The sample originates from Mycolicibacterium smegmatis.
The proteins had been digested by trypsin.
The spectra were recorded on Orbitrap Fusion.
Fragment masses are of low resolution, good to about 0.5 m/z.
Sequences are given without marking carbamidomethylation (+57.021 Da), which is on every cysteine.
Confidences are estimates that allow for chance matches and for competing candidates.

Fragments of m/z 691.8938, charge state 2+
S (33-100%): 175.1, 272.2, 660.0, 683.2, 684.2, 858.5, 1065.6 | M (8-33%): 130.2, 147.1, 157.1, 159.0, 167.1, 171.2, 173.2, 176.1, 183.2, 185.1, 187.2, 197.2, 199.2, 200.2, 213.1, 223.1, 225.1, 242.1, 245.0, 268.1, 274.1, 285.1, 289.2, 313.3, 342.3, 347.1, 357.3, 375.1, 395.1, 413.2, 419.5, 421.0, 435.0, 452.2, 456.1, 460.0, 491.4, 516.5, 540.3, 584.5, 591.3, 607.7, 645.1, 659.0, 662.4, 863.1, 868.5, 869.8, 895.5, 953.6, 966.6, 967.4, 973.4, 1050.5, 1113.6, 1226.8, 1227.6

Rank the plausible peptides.
RIFAHGWLLNR [0.99]

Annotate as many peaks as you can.
y1-H2O 157.1 | Imm-W 159.0 | y1 175.1 | a2 242.1 | y2-NH3 272.2 | y2 289.2 | b7²⁺ 435.0 | precursor-H2O²⁺ 683.2 | b7 868.5 | y7 895.5 | y8 966.6 | y9 1113.6 | y10 1226.8

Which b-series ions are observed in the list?
b7.

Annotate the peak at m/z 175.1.
The peak at m/z 175.1 is the ion y1, which here means the last residue (R), charge 1+.